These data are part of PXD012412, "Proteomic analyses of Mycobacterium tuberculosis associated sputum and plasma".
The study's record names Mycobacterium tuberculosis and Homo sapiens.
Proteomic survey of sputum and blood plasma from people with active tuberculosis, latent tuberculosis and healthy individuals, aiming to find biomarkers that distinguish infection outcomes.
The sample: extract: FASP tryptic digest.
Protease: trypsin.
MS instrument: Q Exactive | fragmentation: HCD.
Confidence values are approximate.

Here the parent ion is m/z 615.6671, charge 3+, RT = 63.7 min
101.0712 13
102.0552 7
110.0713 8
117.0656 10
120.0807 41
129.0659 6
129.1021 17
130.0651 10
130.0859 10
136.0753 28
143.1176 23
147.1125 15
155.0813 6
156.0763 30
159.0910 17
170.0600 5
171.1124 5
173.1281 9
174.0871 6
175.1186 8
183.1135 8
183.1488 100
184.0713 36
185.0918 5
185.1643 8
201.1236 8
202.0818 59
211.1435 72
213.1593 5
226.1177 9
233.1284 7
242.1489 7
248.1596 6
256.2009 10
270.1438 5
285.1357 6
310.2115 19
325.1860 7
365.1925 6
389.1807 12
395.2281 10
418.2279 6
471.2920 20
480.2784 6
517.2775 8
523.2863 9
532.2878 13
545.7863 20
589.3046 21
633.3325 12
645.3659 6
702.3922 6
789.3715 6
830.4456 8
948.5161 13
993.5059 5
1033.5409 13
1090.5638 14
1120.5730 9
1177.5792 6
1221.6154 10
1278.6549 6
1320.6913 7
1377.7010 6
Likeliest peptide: unidentified
Precursor neutral mass: 1843.979 Da